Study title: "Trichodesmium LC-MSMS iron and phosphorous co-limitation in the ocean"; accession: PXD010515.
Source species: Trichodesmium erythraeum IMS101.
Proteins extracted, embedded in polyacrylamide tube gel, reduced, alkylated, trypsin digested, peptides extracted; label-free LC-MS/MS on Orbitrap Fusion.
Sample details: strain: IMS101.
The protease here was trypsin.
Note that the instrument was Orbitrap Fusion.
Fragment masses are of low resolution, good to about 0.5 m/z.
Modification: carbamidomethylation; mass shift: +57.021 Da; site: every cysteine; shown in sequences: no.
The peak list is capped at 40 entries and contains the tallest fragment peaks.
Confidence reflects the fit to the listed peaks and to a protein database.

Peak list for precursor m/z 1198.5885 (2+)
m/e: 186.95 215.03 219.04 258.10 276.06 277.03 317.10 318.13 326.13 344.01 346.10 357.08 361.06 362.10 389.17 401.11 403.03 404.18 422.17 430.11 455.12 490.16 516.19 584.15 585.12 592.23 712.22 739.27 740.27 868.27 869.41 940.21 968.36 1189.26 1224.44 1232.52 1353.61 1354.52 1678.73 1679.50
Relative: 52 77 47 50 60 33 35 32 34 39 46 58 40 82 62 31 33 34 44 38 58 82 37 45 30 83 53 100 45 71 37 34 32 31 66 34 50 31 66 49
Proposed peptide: DVFAGIDPDLEEQVEFGLFQK, 99%
Mods: none
Elemental formula: C110H162N24O36
Calculated mass: 2395.1584 Da
Mass error: +1.7 ppm
Share of listed intensity explained: 50%
From protein: Photosystem II CP47 reaction center protein (psbB, Q10VU0)
Residues: 477-497
Taxon: Trichodesmium erythraeum
Order taken from the database: D1-V2, A4-G5, I6-D7, P8-L10, E12-V14, G17-L18, F19-K21
Peak annotations:
- a2, 186.95
- b2, 215.03
- b3-H2O, 344.01
- b3, 362.10
- y3-H2O, 404.18
- y3, 422.17
- b5, 490.16
- y5, 592.23
- y6, 739.27
- y6 M+1, 740.27
- y7, 868.27
- y7 M+1, 869.41
- parent-H2O^2, 1189.26
- y10, 1224.44
- y11, 1353.61
- y11 M+1, 1354.52
- y14, 1678.73